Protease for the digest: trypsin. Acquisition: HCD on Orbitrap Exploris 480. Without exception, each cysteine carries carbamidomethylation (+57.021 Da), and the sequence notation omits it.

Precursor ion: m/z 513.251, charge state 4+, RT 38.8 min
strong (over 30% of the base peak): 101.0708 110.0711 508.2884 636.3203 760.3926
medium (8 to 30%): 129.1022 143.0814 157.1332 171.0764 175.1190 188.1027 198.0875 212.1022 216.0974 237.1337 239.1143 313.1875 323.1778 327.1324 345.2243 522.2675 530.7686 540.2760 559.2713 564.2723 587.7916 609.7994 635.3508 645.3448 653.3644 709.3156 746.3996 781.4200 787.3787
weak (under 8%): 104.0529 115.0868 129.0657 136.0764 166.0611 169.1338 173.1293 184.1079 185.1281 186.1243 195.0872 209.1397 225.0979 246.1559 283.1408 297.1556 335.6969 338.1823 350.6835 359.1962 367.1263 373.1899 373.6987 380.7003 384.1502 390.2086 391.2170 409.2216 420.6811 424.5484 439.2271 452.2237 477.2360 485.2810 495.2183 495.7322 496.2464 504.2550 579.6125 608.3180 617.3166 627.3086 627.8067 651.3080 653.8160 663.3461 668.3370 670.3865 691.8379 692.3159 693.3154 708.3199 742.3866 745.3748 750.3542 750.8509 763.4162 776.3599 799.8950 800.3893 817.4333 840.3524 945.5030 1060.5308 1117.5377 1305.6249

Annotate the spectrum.
imm. H at 110.0711, imm. Y at 136.0764, y1 at 175.1190, a2 at 188.1027, b2-18 at 198.0875, b2 at 216.0974, y2 at 246.1559, b3-18 at 297.1556, y5^2+ at 323.1778, y3 at 345.2243, b7^2+ at 373.1899, y6^2+ at 373.6987, y7^2+ at 409.2216, b4 at 452.2237, b10^2+ at 495.7322, y4 at 508.2884, y10^2+ at 530.7686, y11^2+ at 559.2713, b6 at 608.3180, y12^2+ at 609.7994, y5 at 645.3448, b7 at 745.3748, y6 at 746.3996, y15^2+ at 750.3542, y15^2+ M+1 at 750.8509, y16^2+ at 799.8950, y7-17 at 800.3893, y7 at 817.4333, y10 at 1060.5308, y11 at 1117.5377, y13 at 1305.6249

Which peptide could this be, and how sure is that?
NTVHVGHSTGGGEATHYVAR
Estimated probability: 0.99
Likely also present: ISHTTLQPNDGKPVSSTNR [z=4] - b3 at 338.1823, y3 at 390.2086, b4 at 439.2271, b5 at 540.2760, y5 at 564.2723, b6 at 653.3644, y6 at 663.3461, y7 at 760.3926, b7 at 781.4200